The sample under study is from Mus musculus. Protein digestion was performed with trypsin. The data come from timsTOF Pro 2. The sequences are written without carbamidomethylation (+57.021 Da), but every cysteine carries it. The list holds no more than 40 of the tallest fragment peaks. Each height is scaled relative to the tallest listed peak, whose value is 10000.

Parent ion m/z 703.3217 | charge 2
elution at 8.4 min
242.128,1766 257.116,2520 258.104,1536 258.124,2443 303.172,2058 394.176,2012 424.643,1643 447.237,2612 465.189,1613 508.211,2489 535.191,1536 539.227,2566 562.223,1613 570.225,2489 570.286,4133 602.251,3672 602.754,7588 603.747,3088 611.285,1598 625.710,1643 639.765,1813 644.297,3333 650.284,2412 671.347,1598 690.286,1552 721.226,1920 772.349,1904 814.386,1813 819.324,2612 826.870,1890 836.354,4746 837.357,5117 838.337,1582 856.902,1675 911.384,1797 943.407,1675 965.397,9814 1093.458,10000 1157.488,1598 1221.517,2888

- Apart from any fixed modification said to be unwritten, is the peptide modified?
  Yes, it bears oxidation on M8.

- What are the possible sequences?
  ALQQEQEM[+15.9949]EQR, probability 99%

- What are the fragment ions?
  562.223,y4-NH3+
570.286,b5+
602.251,y9-H2O++
644.297,y5-CH4SO+
690.286,y5-H2O+
819.324,y6-NH3+
836.354,y6+
837.357,y6+ isotope
965.397,y7+
1093.458,y8+
1221.517,y9+

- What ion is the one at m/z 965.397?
  The signal at m/z 965.397 corresponds to y7+, namely the last 7 residues (EQEMEQR), charge 1+.

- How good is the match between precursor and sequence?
  That is an error of -1.1 ppm, since the calculated m/z is 703.3224.